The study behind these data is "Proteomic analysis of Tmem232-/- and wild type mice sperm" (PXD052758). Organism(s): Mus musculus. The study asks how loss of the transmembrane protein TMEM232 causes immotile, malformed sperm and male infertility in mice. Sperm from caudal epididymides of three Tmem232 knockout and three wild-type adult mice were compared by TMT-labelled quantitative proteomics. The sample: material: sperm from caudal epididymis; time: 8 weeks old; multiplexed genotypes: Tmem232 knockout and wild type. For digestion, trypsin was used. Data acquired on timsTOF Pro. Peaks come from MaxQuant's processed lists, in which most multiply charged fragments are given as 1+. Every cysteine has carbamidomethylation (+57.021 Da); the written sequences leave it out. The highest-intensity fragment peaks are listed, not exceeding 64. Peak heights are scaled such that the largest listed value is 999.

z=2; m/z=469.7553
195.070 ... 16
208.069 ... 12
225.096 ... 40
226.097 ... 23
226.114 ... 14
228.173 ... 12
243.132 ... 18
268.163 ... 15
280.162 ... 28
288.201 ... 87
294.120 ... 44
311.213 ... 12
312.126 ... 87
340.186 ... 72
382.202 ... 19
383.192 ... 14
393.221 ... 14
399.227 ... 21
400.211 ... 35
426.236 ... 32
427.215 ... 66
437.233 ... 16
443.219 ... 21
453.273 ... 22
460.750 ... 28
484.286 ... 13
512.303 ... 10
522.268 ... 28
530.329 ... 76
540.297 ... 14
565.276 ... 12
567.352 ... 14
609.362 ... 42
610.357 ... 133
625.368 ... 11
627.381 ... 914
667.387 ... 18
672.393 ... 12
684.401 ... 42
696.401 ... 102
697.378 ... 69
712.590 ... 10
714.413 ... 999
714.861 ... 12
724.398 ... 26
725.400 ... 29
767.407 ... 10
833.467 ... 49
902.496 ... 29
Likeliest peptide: SHSPIELR (very strong)
PTMs: none
Chemical formula: C40H67N13O13
Backbone bonds with an ion: 6 of 7
Termini: one end was not made by the enzyme
Explained peaks:
| m/z | ion |
|---|---|
| 288.201 | y2 |
| 530.329 | y4 |
| 627.381 | y5 |
| 714.413 | y6 |
| 426.236 | y7++ |
| 225.096 | b2 |
| 312.126 | b3 |
| 522.268 | b5 |
| 609.362 | y5-H2O |
| 610.357 | y5-NH3 |
| 696.401 | y6-H2O |
| 697.378 | y6-NH3 |
| 833.467 | y7-H2O |
| 294.120 | b3-H2O |
| 460.750 | prec-H2O++ |
| 243.132 | int. IE |
| 340.186 | int. PIE |
| 427.215 | int. SPIE |